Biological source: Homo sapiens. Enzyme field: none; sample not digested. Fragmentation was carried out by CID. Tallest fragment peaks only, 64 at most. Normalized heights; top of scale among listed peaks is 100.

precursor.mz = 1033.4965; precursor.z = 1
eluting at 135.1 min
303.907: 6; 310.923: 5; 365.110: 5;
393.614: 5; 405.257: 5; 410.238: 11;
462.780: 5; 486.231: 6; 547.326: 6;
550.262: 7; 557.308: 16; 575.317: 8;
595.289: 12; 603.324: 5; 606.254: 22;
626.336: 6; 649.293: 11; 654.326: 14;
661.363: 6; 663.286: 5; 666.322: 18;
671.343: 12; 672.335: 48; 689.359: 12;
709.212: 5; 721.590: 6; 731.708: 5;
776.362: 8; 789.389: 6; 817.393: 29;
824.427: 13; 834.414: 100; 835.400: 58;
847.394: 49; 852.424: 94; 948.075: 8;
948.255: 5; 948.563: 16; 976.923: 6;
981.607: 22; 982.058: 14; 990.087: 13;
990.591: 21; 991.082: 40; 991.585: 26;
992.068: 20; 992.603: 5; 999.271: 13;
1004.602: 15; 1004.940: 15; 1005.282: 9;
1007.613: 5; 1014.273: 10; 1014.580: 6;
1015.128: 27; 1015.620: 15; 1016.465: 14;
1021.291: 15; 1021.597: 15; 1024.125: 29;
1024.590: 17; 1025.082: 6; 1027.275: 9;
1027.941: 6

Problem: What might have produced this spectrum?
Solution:
#1 SVAGIFNYY - 99%

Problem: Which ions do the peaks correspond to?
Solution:
* 834.414 = b8-H2O
* 852.424 = b8
* 835.400 = b8-NH3
* 847.394 = y7
* 672.335 = b7-NH3
* 606.254 = y4
* 557.308 = b6-H2O
* 1016.465 = prec-NH3
* 824.427 = a8
* 671.343 = b7-H2O
* 689.359 = b7
* 410.238 = b5-H2O
* 575.317 = b6
* 776.362 = y6
* 547.326 = a6
* 661.363 = a7